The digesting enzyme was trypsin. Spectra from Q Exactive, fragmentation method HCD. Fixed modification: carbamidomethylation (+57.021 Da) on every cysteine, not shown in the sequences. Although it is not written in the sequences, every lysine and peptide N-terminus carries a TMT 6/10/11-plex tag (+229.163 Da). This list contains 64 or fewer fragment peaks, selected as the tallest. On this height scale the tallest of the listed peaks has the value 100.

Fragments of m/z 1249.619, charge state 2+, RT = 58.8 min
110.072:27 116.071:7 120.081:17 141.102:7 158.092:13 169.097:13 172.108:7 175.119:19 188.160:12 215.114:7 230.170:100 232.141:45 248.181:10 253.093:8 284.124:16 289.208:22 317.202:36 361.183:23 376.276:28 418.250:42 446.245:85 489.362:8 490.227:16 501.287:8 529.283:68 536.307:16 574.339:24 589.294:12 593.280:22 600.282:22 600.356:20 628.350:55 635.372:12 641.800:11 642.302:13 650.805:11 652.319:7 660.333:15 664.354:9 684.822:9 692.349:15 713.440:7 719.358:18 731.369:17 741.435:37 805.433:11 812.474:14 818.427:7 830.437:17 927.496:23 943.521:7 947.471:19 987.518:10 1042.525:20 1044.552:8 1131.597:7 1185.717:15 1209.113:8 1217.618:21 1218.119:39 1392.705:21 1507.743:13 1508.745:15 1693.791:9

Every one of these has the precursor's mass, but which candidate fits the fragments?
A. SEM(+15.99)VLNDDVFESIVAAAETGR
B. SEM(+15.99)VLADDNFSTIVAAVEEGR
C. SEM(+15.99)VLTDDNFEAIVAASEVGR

B, SEM(+15.99)VLADDNFSTIVAAVEEGR.

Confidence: 0.99
Ion assignments: 175.12 = y1 +R, 232.14 = y2 +G, 361.18 = y3 +E, 490.23 = y4 +E, 589.29 = y5 +V, 660.33 = y6 +A, 731.37 = y7 +A, 830.44 = y8 +V, 943.52 = y9 +I, 1131.60 = y11 +ST, 1392.71 = y13 +NF, 1507.74 = y14 +D, 1693.79 = y16 +AD, 317.20 = b1 +S, 446.25 = b2 +E, 593.28 = b3 +M(+15.99), 692.35 = b4 +V, 805.43 = b5 +L, 158.09 = y1-NH3, 215.11 = y2-NH3, 529.28 = b3-CH4SO, 628.35 = b4-CH4SO, 741.44 = b5-CH4SO, 812.47 = b6-CH4SO, 927.50 = b7-CH4SO, 1042.53 = b8-CH4SO, 289.21 = a1, 418.25 = a2, 664.35 = a4, 1217.62 = precursor-CH4SO 2+, 120.08 = imm F, 230.17 = cleaved tag, 1218.12 = precursor-CH4SO 2+ M+1, 1508.75 = y14 M+1